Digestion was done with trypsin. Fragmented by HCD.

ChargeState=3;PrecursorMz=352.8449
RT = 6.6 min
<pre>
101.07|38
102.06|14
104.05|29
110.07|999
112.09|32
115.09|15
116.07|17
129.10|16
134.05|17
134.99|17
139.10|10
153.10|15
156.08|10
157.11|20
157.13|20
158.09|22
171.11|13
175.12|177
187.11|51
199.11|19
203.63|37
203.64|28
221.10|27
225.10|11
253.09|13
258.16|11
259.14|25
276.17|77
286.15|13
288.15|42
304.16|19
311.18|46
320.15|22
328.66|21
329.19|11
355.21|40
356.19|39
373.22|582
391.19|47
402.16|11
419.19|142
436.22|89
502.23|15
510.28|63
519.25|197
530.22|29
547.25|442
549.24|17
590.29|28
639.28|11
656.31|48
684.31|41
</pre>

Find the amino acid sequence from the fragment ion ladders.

A precursor at m/z 352.8449 with charge 3+ means a neutral mass of 1055.513 Da.

y ions read from the C-terminal end; the starting point is water plus a proton (19.018):
y1 175.12: +156.10 = R
y2 276.17: +101.05 = T
y3 373.22: +97.05 = P
y4 510.28: +137.06 = H
Last y ion to whole peptide (MH+): 546.24 = a gap of unknown composition

b ladder as read from the N-terminus, with a proton (1.007) as the base:
b2 288.15: +287.14 = perhaps M + R, or T + W (order unknown)
b3 419.19: +131.04 = M
b4 547.25: +128.06 = Q
b5 684.31: +137.06 = H
From the final b ion to the full peptide (MH+, water subtracted): 354.20 = a gap of unknown composition

These steps get as far as [gap 287.14]MQHPTR, leaving the gaps open.

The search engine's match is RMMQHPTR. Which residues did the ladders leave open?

287.14 = RM (calculated 287.142)
Its calculated mass is 1055.512 Da, and the precursor gives 1055.513.

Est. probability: 99%
Identified fragments: immonium Q = 101.07; immonium M = 104.05; immonium H = 110.07; immonium R-NH3 = 112.09; y(1)-H2O = 157.11; y(1)-NH3 = 158.09; internal PT-CO = 171.11; y(1) = 175.12; y(3)^2 = 187.11; internal PT = 199.11; y(2)-H2O = 258.16; y(2)-NH3 = 259.14; y(2) = 276.17; b(2) = 288.15; y(3)-H2O = 355.21; y(3)-NH3 = 356.19; y(3) = 373.22; a(3) = 391.19; b(3)-NH3 = 402.16; b(3) = 419.19; y(4) = 510.28; a(4) = 519.25; b(4)-NH3 = 530.22; b(4) = 547.25; a(5) = 656.31; b(5) = 684.31